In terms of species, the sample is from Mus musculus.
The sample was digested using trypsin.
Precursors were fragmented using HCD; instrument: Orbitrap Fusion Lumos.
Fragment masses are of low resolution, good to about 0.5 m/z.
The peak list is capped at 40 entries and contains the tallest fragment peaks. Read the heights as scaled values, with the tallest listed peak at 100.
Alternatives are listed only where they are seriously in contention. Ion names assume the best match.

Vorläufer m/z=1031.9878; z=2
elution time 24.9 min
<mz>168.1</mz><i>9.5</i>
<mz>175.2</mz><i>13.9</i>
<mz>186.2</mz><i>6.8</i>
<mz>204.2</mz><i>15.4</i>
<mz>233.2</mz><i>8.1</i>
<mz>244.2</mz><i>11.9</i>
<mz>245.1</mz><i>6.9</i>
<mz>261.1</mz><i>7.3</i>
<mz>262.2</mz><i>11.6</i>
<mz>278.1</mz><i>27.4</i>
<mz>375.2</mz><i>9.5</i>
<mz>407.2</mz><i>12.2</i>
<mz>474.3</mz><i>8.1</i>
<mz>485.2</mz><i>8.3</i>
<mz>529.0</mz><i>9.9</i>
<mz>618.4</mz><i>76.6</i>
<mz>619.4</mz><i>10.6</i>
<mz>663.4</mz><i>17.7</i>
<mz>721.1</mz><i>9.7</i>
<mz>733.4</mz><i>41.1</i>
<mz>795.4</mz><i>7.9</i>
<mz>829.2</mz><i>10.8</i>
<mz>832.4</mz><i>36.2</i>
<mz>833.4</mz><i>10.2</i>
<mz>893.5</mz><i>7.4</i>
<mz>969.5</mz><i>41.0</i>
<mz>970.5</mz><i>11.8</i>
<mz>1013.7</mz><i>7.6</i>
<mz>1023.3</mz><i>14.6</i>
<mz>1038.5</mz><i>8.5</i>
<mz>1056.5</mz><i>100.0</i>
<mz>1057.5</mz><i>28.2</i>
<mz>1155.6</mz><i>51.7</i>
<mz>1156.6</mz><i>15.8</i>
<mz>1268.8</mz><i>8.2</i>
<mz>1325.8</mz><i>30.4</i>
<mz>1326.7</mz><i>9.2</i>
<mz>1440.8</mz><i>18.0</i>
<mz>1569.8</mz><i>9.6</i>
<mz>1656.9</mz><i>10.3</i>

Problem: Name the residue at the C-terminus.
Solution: Arginine, symbol R.

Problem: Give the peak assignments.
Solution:
ion	m/z
y1+	175.2
y2+	262.2
y3+	375.2
y4+	474.3
y6+	618.4
y7+	733.4
y8+	832.4
y9+	969.5
y9++	485.2
y10+	1056.5
y10++	529.0
y11+	1155.6
y12+	1268.8
y13+	1325.8
y13++	663.4
y14+	1440.8
y14++	721.1
y15+	1569.8
y16+	1656.9
y16++	829.2
y17++	893.5
b2+	278.1
b3+	407.2
b7+	795.4
y2-H2O+	244.2
y10-H2O+	1038.5
b2-NH3+	261.1
precursor-H2O++	1023.3
y6+ 13C	619.4
y8+ 13C	833.4
y9+ 13C	970.5
y10+ 13C	1057.5
y11+ 13C	1156.6
y13+ 13C	1326.7

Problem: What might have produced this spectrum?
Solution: {"YNESEDGLVSHVDGSVISR": "near certain, 99%"}

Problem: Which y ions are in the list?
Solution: y1, y2, y3, y4, y6, y7, y8, y9, y10, y11, y12, y13, y14, y15, y16 and y17.